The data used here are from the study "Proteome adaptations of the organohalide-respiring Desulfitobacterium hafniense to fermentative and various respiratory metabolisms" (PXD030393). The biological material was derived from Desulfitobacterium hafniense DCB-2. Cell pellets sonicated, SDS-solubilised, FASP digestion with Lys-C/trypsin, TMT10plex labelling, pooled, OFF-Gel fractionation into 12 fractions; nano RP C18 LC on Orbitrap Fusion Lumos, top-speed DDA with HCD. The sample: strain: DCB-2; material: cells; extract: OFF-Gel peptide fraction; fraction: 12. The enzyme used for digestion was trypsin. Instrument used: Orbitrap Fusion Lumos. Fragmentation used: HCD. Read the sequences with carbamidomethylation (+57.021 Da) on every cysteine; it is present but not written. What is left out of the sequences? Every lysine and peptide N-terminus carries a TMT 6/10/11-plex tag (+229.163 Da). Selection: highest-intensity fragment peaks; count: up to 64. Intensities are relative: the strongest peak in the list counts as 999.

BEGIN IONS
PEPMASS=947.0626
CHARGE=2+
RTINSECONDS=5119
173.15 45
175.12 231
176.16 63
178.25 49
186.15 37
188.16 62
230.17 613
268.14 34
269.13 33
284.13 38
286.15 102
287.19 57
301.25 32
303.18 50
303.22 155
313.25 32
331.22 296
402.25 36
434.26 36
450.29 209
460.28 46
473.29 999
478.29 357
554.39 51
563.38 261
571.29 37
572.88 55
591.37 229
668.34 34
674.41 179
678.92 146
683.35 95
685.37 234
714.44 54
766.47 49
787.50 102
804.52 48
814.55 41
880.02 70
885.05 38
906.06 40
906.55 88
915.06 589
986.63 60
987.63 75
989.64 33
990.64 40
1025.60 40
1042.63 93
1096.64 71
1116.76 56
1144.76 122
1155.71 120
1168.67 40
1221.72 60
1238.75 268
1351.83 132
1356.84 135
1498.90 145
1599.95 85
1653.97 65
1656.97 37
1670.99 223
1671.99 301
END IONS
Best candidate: TFIM[Oxidation]LKPDAVQR (very strong)
Elemental formula: C80[13C]8H147N19[15N]2O22S | Calculated monoisotopic mass: 1892.0959 Da | Protein: Nucleoside diphosphate kinase (ndk, B8FZD1) | Residues: 4-15 | Neutral mass: 1892.111 Da | Order not fixed by the main ion series: P7-D8
Assignments:
175.12: y1
230.17: tag ion
284.13: PDA internal
286.15: y2-NH3
303.18: y2
303.22: a1
331.22: b1
402.25: y3
450.29: a2
460.28: b2-H2O
473.29: y4
478.29: b2
563.38: a3
571.29: y5-NH3
591.37: b3
668.34: y6-NH3
674.41: b4-CH4SO
685.37: y6
787.50: b5-CH4SO
915.06: prec-CH4SO(2+)
1025.60: y7-NH3
1042.63: y7
1144.76: b6-CH4SO
1155.71: y8
1238.75: y9-CH4SO
1351.83: y10-CH4SO
1356.84: b8-CH4SO
1498.90: y11-CH4SO